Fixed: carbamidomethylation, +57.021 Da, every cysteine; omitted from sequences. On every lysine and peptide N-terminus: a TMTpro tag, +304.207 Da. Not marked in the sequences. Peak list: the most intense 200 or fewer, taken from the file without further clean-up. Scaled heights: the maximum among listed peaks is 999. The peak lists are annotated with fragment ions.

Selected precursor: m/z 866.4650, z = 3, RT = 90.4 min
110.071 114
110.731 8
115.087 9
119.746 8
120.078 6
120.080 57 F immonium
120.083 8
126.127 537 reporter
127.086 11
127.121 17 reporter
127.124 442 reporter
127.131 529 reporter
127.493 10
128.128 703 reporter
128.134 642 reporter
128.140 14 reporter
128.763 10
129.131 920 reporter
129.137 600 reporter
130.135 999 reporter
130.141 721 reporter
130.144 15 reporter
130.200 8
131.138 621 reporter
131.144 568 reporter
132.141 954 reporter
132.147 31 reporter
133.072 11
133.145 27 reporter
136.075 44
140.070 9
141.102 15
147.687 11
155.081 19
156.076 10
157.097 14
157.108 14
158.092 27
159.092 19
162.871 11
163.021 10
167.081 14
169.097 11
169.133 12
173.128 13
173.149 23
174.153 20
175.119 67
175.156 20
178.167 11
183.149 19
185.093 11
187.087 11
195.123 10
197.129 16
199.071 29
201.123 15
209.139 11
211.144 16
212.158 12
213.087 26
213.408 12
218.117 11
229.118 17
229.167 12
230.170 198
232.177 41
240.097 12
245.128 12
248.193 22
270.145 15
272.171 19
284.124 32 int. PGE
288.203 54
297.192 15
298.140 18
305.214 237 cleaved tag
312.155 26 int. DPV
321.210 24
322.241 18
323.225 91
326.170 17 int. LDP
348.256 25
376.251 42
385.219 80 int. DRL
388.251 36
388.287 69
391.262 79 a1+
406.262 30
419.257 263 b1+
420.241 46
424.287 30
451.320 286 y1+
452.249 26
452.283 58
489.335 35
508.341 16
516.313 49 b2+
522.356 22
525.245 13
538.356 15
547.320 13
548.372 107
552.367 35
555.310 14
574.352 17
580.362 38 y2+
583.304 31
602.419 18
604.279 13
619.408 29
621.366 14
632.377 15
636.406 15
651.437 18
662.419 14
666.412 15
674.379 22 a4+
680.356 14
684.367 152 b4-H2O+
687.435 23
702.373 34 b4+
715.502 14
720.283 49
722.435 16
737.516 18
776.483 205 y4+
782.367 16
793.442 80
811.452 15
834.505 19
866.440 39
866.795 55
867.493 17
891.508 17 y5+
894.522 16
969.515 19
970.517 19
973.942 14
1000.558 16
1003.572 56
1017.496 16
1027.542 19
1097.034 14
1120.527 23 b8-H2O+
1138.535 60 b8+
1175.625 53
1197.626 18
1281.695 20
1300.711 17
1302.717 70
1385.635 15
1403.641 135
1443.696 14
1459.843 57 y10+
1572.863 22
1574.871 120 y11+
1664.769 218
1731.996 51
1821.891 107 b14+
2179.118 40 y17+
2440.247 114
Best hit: NPGESSFDLADRLDPVEK
Match probability: 99%
Molecular formula: C101[13C]14H183N25[15N]4O38
Calculated mass: 2596.3630 Da
Precursor error: +3.9 ppm
Protein: Extracellular superoxide dismutase [Cu-Zn] (Sod3, O09164)
Protein positions: 21-38
Specificity: one end was not made by the enzyme

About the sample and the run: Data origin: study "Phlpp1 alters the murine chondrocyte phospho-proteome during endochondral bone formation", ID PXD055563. The sample was obtained from Mus musculus. The sample: material: chondrocytes; extract: total protein (unenriched); fraction: 07. Proteins were cut into peptides with trypsin. The mass spectrometer was Orbitrap Fusion Lumos.